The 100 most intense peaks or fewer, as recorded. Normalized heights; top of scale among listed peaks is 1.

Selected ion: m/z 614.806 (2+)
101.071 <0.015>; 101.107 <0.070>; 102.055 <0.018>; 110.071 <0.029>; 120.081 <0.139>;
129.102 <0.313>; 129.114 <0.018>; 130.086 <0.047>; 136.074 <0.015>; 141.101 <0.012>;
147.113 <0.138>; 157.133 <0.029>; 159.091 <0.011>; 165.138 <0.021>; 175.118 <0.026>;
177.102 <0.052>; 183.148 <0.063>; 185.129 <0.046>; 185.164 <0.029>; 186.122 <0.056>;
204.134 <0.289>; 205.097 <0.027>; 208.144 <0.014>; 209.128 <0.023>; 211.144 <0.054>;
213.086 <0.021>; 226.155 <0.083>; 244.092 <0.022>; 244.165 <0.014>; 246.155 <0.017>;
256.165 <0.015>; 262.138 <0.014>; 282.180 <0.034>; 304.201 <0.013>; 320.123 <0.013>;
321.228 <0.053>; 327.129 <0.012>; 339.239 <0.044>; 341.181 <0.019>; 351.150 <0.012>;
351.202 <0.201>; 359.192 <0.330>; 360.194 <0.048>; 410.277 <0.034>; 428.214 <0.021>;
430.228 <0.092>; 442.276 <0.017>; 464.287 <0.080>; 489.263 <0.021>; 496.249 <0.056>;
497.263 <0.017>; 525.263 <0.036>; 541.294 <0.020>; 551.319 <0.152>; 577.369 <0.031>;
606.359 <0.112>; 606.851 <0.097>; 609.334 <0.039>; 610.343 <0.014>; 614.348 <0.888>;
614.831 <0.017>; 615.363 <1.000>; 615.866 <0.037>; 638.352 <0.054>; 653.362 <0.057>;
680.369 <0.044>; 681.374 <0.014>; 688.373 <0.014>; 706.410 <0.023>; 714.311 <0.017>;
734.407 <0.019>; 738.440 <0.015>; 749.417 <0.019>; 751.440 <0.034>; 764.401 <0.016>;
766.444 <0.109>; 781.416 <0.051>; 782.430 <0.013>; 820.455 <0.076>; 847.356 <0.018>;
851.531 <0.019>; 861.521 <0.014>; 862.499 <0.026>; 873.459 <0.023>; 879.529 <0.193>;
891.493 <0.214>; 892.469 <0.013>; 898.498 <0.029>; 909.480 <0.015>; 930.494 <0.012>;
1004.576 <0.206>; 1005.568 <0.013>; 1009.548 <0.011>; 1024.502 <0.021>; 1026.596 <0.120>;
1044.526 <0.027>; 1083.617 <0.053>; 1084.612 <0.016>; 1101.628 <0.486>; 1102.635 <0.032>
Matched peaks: 120.081 -> imm F, 496.249 -> y4, 177.102 -> a2, 781.416 -> y7, 680.369 -> y6, 609.334 -> y5, 205.097 -> b2, 175.118 -> y1, 1024.502 -> y9, 129.114 -> imm R, 764.401 -> y7-NH3, 136.074 -> imm Y, 909.480 -> y8, 101.071 -> imm Q, 681.374 -> y6 M+1, 610.343 -> y5 M+1, 320.123 -> b3
Ranking: {"GFDQTALGTYR": "very likely, 90%"}
Modifications: none | Molecular formula: C54H81N15O18 | Intensity explained: 8% | Residues the ladder does not order: G1-F2, G8-Y10
Probably co-isolated: KPLANEILFGK, 2+, precursor 615.37. Ions: 147.113 -> y1, 204.134 -> y2, 226.155 -> b2, 339.239 -> b3, 351.202 -> y3, 410.277 -> b4, 464.287 -> y4, 577.369 -> y5, 653.362 -> b6, 706.410 -> y6, 766.444 -> b7, 820.455 -> y7, 879.529 -> b8, 891.493 -> y8, 1004.576 -> y9, 1026.596 -> b9, 1083.617 -> b10, 1101.628 -> y10

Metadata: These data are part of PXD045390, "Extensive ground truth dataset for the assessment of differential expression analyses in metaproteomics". The protease here was trypsin. Which instrument and fragmentation? Orbitrap Exploris 480 and HCD.